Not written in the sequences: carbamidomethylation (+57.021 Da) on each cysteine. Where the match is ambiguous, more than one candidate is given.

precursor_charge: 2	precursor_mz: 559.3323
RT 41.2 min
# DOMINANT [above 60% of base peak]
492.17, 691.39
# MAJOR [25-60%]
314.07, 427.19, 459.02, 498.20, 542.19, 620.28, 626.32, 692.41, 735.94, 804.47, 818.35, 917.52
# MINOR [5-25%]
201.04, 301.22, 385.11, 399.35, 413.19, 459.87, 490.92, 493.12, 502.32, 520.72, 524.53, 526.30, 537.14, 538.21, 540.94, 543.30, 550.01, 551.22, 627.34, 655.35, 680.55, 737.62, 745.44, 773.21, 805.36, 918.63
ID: AELIAQPELK(+6)
Posterior probability: 0.99
Calculated mass: 1116.6486 Da
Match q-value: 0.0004
Protein: Desmoplakin (Dsp, E9Q557)
Protein positions: 97-106
Organism: Mus musculus
Measured neutral mass: 1116.650 Da
Residues whose order the peaks leave open: A1-E2, P7-K10
Labelled peaks:
ion	m/z
y4	492.17
y5	620.28
y6	691.39
y7	804.47
y8	917.52
b2	201.04
b3	314.07
b4	427.19
b5	498.20
b6	626.32
y4 isotope	493.12
b6 isotope	627.34
y6 isotope	692.41
y7 isotope	805.36
y8 isotope	918.63

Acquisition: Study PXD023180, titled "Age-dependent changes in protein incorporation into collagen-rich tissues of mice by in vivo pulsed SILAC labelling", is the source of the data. The sample comes from Mus musculus. Conditions of this sample: treatment: pulsed SILAC heavy lysine diet. Protease for the digest: trypsin. The peptide ions were fragmented by CID. The fragment scans are low resolution (about ±0.5 m/z).